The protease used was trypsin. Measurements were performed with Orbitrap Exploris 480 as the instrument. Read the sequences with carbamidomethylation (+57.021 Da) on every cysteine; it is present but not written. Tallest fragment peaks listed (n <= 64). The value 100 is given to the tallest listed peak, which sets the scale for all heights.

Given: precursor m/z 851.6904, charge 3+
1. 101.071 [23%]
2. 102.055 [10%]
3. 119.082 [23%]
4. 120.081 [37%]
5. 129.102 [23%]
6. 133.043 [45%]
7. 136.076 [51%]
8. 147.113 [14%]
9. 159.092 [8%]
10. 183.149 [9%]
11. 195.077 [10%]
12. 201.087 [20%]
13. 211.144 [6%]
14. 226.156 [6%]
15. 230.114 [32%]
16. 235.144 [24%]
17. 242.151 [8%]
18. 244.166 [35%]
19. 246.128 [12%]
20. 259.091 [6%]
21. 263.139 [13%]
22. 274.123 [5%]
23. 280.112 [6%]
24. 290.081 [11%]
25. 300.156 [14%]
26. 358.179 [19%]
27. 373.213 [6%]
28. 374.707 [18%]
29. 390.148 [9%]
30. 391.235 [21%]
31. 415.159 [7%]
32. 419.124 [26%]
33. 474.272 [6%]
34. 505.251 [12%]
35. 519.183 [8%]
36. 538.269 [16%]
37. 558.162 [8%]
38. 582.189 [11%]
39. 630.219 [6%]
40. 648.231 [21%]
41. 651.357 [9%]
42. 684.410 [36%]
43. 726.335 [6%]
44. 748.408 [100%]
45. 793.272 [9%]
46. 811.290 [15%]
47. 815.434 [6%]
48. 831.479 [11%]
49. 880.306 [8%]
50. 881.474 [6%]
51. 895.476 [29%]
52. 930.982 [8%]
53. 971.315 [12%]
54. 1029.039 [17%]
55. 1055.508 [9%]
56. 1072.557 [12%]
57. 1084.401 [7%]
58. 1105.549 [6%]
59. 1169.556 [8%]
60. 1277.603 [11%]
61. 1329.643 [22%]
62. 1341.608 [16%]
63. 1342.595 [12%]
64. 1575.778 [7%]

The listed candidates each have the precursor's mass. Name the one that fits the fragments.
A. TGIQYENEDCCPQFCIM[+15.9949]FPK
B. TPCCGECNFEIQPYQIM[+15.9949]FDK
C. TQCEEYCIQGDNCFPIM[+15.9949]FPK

The answer is C. The counts of b and y ions that match are 5 for A, 1 for B and 18 for C.

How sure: near certain
Identified fragments: y1 147.113, y2 244.166, y3 391.235, y4 538.269, y5 651.357, y6 748.408, y6++ 374.707, y7 895.476, y8 1055.508, y9 1169.556, y11 1341.608, b2 230.114, b3 390.148, b4 519.183, b5 648.231, b6 811.290, b7 971.315, b8 1084.401, y1-H2O 129.102, y2-H2O 226.156, y4-CH4SO 474.272, y6-CH4SO 684.410, y7-CH4SO 831.479, y9-CH4SO 1105.549, y11-CH4SO 1277.603, y12-H2O++ 726.335, b5-H2O 630.219, int. PI-CO 183.149, int. PI 211.144, int. IQ 242.151, int. CI-CO 246.128, int. EE 259.091, int. CI 274.123, int. CE 290.081, int. PIM[+15.9949] 358.179, int. QGDN 415.159, int. CEE 419.124, int. FPIM[+15.9949] 505.251, int. CEEY 582.189, imm(Q) 101.071, imm(E) 102.055, imm(F) 120.081, imm(C(cam)) 133.043, imm(Y) 136.076